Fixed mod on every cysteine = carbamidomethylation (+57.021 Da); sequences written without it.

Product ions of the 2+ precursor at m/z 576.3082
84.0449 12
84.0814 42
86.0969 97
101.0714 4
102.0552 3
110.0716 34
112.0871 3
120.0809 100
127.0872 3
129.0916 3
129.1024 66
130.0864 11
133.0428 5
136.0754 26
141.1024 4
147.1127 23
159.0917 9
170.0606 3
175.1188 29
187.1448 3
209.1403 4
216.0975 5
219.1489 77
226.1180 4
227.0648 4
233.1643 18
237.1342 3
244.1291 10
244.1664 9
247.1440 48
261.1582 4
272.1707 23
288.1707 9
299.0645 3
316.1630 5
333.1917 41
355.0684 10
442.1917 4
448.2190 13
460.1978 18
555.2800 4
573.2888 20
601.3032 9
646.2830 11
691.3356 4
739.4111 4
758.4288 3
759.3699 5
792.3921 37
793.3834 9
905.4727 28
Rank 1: VFITDKDWK [confident, 99%]
Elemental formula: C55H82N12O15
Mass error: -0.4 ppm
Explained intensity: 68%
Cleavages seen: 6 of 8
Organism: Dreissena polymorpha
Order not shown by the fragments: V1-F2, D5-K6
Ion assignments: 147.11 is y1+; 333.19 is y2+; 448.22 is y3+; 691.34 is y5+; 792.39 is y6+; 905.47 is y7+; 247.14 is b2+; 129.10 is y1-H2O+; 130.09 is y1-NH3+; 316.16 is y2-NH3+; 219.15 is a2+; 233.16 is int FI-CO; 244.13 is int DK; 261.16 is int FI; 84.08 is Imm-K-NH3; 86.10 is Imm-L/I; 120.08 is Imm-F; 159.09 is Imm-W

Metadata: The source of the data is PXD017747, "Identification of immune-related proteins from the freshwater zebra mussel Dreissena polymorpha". The sample was prepared from Dreissena polymorpha. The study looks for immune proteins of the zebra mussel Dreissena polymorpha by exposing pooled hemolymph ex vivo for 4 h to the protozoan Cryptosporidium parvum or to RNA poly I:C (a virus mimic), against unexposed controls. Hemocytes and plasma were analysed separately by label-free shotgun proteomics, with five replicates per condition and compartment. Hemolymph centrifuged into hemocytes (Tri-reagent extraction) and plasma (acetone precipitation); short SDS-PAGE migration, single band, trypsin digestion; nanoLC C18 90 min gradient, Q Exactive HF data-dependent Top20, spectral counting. The digesting enzyme was trypsin. Measured on Q Exactive HF.